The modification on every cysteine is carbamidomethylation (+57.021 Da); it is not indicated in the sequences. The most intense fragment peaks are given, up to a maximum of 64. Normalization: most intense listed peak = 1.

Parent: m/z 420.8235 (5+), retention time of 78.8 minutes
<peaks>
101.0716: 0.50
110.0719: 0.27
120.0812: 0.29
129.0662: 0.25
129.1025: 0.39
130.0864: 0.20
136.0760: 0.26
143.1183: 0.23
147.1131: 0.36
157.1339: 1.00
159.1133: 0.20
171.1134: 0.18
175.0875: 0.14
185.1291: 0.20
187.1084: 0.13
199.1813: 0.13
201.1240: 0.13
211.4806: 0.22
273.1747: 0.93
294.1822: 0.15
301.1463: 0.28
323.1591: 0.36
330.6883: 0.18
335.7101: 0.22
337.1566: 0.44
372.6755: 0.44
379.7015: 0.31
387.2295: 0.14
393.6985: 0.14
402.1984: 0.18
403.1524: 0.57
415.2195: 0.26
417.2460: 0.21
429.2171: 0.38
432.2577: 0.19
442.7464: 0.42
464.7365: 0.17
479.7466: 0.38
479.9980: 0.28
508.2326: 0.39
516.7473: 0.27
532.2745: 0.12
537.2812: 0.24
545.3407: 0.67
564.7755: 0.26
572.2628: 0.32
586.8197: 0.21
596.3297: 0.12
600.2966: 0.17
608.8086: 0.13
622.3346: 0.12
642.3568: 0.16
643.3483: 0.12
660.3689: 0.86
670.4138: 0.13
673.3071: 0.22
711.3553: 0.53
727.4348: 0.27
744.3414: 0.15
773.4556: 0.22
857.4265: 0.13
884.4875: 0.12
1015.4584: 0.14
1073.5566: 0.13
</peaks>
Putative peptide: ALTDRYHAVGDQLDLREK
Assignment confidence: high
Theoretical neutral mass: 2099.0760 Da | Explained intensity: 53% | Bond coverage: 10 of 17 | Source protein: Envoplakin (EVPL, Q92817) | Neutral mass: 2099.081 Da | Residues the ladder does not order: A1-L2, T3-H7, G10-D11, R16-E17
Annotated peaks: a2 at 157.1339, y4++ at 273.1747, y5 at 660.3689, y4 at 545.3407, imm Q at 101.0716, y7-NH3++ at 442.7464, y1-H2O at 129.1025, b7++ at 429.2171, y1 at 147.1131, internal DRYH at 572.2628, imm H at 110.0719, imm Y at 136.0760, y9++ at 537.2812, internal AV-CO at 143.1183, y6 at 773.4556, y10++ at 586.8197, b2 at 185.1291, y1-NH3 at 130.0864, y3 at 432.2577, internal AV at 171.1134, y5++ at 330.6883, b8++ at 464.7365, b11++ at 600.2966, y5-H2O at 642.3568, y6++ at 387.2295, y9 at 1073.5566, b7 at 857.4265, y5-NH3 at 643.3483, y11++ at 622.3346, y7-NH3 at 884.4875

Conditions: Sample source (organism): Homo sapiens. Experimental condition: material: stimulated saliva; extract: LysC and trypsin digest; method: nano-LC C18 reversed phase, Q Exactive HF, top12 DDA HCD. Proteins were subjected to digestion with trypsin. MS2 fragmentation method: HCD.